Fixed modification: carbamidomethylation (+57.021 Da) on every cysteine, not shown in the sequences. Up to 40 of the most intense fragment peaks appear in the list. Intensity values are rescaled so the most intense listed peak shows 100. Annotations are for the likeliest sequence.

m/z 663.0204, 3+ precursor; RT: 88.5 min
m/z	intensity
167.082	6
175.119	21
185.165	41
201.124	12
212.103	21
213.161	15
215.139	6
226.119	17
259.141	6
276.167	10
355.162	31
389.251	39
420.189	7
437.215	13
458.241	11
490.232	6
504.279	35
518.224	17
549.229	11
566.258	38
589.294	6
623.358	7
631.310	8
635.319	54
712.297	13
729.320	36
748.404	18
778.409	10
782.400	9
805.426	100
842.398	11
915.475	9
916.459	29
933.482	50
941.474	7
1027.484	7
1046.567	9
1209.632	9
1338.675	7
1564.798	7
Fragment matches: y1+ at 175.119 | y2+ at 276.167 | y3+ at 389.251 | y4+ at 504.279 | y5+ at 635.319 | y6+ at 748.404 | y7+ at 805.426 | y8+ at 933.482 | y9+ at 1046.567 | y10+ at 1209.632 | y11+ at 1338.675 | y13++ at 782.400 | b2+ at 213.161 | b7+ at 778.409 | b8+ at 941.474 | y2-NH3+ at 259.141 | y8-H2O+ at 915.475 | y8-NH3+ at 916.459 | y8-H2O++ at 458.241 | a2+ at 185.165 | int(PN) at 212.103 | int(LT) at 215.139 | int(PQ) at 226.119 | int(PQE) at 355.162 | int(PNPQ) at 437.215 | int(PQEY) at 518.224 | int(PNPQE) at 566.258 | int(PQEYI) at 631.310 | int(PNPQEY) at 729.320
Candidate peptides: {"VIPNPQEYIQGLMDLTR": 0.99}
Modifications: none
Formula: C88H143N23O27S
Calculated monoisotopic mass: 1986.0244 Da
Precursor mass error: +7.5 ppm
Bond coverage: 13 of 16
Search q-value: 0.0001
Stretches of unproven order: V1-I2, P3-N4, P5-Q6

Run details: The digest was prepared with trypsin. The data were collected using HCD fragmentation.